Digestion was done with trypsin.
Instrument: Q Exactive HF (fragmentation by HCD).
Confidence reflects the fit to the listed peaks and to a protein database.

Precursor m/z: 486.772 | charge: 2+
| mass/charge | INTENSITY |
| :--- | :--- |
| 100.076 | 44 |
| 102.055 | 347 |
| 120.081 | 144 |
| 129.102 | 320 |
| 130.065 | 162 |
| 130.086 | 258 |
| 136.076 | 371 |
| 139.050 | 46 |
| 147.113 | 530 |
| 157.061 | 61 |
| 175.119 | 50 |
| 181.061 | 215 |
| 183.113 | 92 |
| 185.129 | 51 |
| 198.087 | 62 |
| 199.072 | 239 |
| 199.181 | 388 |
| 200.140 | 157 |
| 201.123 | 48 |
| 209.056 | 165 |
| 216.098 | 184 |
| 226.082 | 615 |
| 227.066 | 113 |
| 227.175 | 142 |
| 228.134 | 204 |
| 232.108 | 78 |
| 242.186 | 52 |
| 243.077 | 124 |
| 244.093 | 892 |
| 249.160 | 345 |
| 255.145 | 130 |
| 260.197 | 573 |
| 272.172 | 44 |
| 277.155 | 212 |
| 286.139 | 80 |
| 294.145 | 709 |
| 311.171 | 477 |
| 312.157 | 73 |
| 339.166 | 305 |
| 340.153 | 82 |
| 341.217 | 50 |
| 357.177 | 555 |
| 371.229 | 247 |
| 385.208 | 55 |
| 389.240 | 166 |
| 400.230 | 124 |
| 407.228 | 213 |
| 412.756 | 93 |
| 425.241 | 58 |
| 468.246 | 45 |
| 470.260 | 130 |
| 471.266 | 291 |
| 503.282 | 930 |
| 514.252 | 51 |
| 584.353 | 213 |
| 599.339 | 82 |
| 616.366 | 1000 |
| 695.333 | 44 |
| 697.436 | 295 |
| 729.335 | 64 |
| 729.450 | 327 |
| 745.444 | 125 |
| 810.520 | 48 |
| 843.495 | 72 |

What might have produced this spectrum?
ENILNELK
Posterior probability: 99%

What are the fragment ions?
147.113  y_1
260.197  y_2
389.240  y_3
503.282  y_4
616.366  y_5
729.450  y_6
843.495  y_7
244.093  b_2
357.177  b_3
470.260  b_4
129.102  y_1-H2O
130.086  y_1-NH3
242.186  y_2-H2O
371.229  y_3-H2O
599.339  y_5-NH3
226.082  b_2-H2O
227.066  b_2-NH3
339.166  b_3-H2O
340.153  b_3-NH3
695.333  b_6-H2O
102.055  a_1
216.098  a_2
199.181  internal IL-CO
200.140  internal NI-CO
227.175  internal IL
228.134  internal NI
341.217  internal NIL

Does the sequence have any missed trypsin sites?
Missed cleavages: none.